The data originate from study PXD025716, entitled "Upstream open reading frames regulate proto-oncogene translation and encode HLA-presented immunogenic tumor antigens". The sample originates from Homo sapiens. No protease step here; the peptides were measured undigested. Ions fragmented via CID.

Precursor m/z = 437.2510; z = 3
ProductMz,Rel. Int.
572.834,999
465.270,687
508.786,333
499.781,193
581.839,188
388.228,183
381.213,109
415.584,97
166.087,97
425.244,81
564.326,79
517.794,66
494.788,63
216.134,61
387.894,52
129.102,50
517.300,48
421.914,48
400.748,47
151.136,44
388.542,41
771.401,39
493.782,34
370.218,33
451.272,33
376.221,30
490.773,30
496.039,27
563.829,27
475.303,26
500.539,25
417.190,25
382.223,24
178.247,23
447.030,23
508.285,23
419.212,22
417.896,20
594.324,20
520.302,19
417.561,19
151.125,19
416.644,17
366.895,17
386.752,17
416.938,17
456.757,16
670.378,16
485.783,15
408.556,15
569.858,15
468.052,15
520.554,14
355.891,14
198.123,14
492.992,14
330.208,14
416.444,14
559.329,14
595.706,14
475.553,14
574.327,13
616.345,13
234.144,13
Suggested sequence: RRLNFLESKF (confidence 0.90)
Precursor error: +0.7 ppm | Bonds covered: 4 of 9 | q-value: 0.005 | Species: Homo sapiens
Fragment annotation:
| m/z | ion |
|---|---|
| 166.087 | y1 |
| 198.123 | internal-SK-H2O |
| 216.134 | internal-SK |
| 381.213 | y3 |
| 400.748 | b6++ |
| 456.757 | b7-NH3++ |
| 465.270 | b7++ |
| 499.781 | b8-H2O++ |
| 508.786 | b8++ |
| 563.829 | b9-H2O++ |
| 564.326 | b9-NH3++ |
| 572.834 | b9++ |
| 670.378 | b5-NH3 |